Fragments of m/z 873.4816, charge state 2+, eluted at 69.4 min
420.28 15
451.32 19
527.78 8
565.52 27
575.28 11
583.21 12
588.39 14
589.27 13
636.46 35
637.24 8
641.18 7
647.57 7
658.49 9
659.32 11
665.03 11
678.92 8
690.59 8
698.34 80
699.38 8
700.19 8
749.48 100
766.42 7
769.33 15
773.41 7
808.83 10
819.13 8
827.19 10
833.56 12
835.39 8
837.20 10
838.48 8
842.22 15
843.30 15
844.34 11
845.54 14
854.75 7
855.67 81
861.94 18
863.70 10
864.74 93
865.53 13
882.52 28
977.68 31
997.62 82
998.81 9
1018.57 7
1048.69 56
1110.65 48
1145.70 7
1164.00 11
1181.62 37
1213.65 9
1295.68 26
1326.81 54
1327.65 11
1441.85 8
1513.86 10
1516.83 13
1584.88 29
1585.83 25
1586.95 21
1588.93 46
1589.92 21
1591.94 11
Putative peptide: [TMTpro]-DYDALDIANK[TMTpro] [0.99]
Calculated monoisotopic mass: 1744.9493 Da | Cleavages seen: 9 of 9 | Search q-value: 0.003 | Species: Drosophila melanogaster | Neutral mass: 1744.949 Da
Peak labels:
b1: 420.28
y1: 451.32
y2: 565.52
b2: 583.21
y3: 636.46
b3: 698.34
b3 iso1: 699.38
y4: 749.48
b4: 769.33
precursor-H2O^2: 864.74
b5: 882.52
y6: 977.68
b6: 997.62
b6 iso1: 998.81
y7: 1048.69
b7: 1110.65
y8-H2O: 1145.70
b8: 1181.62
b9: 1295.68
y9: 1326.81
y9 iso1: 1327.65

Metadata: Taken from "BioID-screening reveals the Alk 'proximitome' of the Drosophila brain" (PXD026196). Sample: Drosophila melanogaster. Conditions of this sample: material: larval brain; extract: streptavidin pull-down of biotinylated proteins. The sample was digested using trypsin. The instrument was Orbitrap Fusion Lumos, and the fragmentation method was CID. Fragment tolerance: 0.5 m/z.